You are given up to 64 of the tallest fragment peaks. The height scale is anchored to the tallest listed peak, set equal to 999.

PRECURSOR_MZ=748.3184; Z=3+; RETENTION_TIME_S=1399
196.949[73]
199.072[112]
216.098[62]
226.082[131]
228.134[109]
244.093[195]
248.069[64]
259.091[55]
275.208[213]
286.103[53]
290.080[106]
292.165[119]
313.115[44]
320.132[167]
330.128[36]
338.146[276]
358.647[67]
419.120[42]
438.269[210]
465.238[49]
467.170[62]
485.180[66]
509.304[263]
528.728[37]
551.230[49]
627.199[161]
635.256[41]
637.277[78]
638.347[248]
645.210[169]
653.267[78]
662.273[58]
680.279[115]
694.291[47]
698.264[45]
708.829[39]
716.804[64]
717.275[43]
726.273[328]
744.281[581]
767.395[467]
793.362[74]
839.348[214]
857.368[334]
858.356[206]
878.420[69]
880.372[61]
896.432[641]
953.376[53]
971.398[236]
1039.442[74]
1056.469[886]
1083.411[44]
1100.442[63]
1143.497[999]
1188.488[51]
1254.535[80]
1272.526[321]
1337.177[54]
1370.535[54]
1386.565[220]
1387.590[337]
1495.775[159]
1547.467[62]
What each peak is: 275.21 is y2, 438.27 is y3, 509.30 is y4, 638.35 is y5, 767.40 is y6, 896.43 is y7, 1056.47 is y8, 528.73 is y8++, 1143.50 is y9, 1272.53 is y10, 1386.57 is y11, 338.15 is b3, 485.18 is b4, 645.21 is b5, 744.28 is b6, 857.37 is b7, 971.40 is b8, 1100.44 is b9, 878.42 is y7-H2O, 1039.44 is y8-NH3, 1254.54 is y10-H2O, 320.13 is b3-H2O, 467.17 is b4-H2O, 627.20 is b5-H2O, 680.28 is b6-CH4SO, 726.27 is b6-H2O, 793.36 is b7-CH4SO, 839.35 is b7-H2O, 1083.41 is b9-NH3, 216.10 is int. NE-CO, 226.08 is int. NE-H2O, 228.13 is int. LN, 244.09 is int. NE, 248.07 is int. SC(+57.02), 259.09 is int. EE, 290.08 is int. C(+57.02)E, 292.17 is int. YK, 330.13 is int. EEA, 419.12 is int. C(+57.02)EE
Peptide: EAHM(+15.99)C(+57.02)VLNESC(+57.02)EEEAYKK (confidence 0.99)
Mods: oxidation on M4, carbamidomethylation on C5 and carbamidomethylation on C11
Matched intensity: 81%
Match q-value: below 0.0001
Source protein: 40S ribosomal protein S12 (SMACR_02194, A0A8S8ZUY9)
Location: 62-79
Protein's organism: Sordaria macrospora
Neutral mass: 2241.933 Da
Stretches of unproven order: E1-H3

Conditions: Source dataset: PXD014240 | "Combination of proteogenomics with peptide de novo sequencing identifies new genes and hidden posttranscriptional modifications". The sample analysed here came from Sordaria macrospora. Mycelium ground in liquid nitrogen, buffer extraction, ethanol precipitation, trypsin or GluC digestion; fractionated peptides on Ultimate 3000 nanoLC with Q Exactive HF, or unfractionated on Orbitrap Fusion Lumos for label-free quantification and PRM; PEAKS searches. Conditions of this sample: strain: R19027 (wild type); genotype: wild type; genome: PRJNA391581; material: mycelium; time: 7 days; medium: BMM liquid medium; method: trypsin digestion, pH 8. Digestion enzyme: trypsin.